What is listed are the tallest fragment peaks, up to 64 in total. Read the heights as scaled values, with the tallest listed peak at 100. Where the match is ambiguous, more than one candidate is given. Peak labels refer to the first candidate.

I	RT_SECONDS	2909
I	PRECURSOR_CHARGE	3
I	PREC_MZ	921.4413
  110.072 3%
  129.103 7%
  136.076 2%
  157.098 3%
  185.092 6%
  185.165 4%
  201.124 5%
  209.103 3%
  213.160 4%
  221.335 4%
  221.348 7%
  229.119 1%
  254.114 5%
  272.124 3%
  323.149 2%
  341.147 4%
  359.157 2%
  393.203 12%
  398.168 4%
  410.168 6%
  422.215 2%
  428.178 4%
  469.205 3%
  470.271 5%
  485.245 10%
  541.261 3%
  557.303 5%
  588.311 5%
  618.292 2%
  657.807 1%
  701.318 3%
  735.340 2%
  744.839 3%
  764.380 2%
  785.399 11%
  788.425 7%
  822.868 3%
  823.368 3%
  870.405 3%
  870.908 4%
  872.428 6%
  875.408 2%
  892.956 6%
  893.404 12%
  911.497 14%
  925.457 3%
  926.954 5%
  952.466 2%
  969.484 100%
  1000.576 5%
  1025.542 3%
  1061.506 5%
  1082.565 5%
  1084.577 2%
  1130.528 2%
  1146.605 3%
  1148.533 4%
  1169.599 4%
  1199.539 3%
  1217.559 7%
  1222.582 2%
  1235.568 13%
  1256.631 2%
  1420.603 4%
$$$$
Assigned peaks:
- 470.27: y4
- 557.30: y5
- 785.40: y7
- 393.20: y7++
- 872.43: y8
- 969.48: y9
- 485.25: y9++
- 1082.57: y10
- 1169.60: y11
- 1256.63: y12
- 764.38: y15++
- 229.12: b2
- 541.26: b6
- 735.34: b8
- 893.40: b10
- 1061.51: b12
- 1148.53: b13
- 1235.57: b14
- 618.29: b14++
- 952.47: y9-NH3
- 926.95: y19-NH3++
- 875.41: b10-H2O
- 1130.53: b13-H2O
- 1217.56: b14-H2O
- 657.81: b15-H2O++
- 701.32: b16-H2O++
- 744.84: b17-H2O++
- 201.12: a2
- 157.10: internal-SP-CO
- 185.09: internal-SP
- 254.11: internal-SSP-H2O
- 272.12: internal-SSP
- 359.16: internal-SSPS
- 110.07: H immonium
Top hit: N(+0.98)LGPASGHGTPASSPSSSSLPSPMSPTPR
How sure: near certain, 99%
Modified residues: deamidation on N1
Precursor error: +1.6 ppm
Backbone bonds with an ion: 15 of 28
Protein match: Palladin (PALLD, Q8WX93)
Protein's organism: Homo sapiens

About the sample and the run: Source species: Homo sapiens. Recorded for this sample: material: kidney tissue; method: LC-MS/MS, Q Exactive HF. MS2 fragmentation method: HCD.